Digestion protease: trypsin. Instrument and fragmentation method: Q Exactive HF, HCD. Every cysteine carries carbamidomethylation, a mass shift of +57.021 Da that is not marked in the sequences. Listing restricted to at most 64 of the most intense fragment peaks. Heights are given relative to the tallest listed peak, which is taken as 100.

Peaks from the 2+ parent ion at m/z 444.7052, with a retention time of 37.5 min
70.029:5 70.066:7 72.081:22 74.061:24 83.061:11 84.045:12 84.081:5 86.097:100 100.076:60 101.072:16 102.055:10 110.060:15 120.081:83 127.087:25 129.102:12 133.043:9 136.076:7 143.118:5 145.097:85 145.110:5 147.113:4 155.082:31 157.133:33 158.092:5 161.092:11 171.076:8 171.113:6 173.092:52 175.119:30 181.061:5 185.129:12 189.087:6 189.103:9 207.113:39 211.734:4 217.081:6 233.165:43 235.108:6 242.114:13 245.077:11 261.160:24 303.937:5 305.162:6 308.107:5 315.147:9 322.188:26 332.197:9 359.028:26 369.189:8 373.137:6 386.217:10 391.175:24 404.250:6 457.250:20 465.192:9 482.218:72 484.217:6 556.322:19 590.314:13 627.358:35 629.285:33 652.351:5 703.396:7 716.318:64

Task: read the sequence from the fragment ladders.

The precursor appears at m/z 444.7052 with charge 2+; its neutral mass is 887.396 Da.

y series, read from the C-terminus, beginning at water plus a proton (19.018):
y1 175.119: +156.101 = R
y2 322.188: +147.069 = F
y3 482.218: +160.030 = C(+57.02)
y4 629.285: +147.067 = F
y5 716.318: +87.033 = S
What remains between the final y ion and the whole peptide (MH+)? 172.09 = a gap that fits A + T (order open)

Together the steps give <gap 172.09>SFCFR, with each open stretch written as its mass.

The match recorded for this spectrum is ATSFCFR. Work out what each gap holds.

AT accounts for the 172.09 gap (calc. 172.085).
The peptide's calculated mass is 887.396 Da.

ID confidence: 99%
Fragment ions: 74.061 Imm-T; 120.081 Imm-F; 133.043 Imm-C(cam); 145.097 a2; 155.082 b2-H2O; 158.092 y1-NH3; 173.092 b2; 175.119 y1; 242.114 b3-H2O; 305.162 y2-NH3; 315.147 y4++; 322.188 y2; 465.192 y3-NH3; 482.218 y3; 629.285 y4; 716.318 y5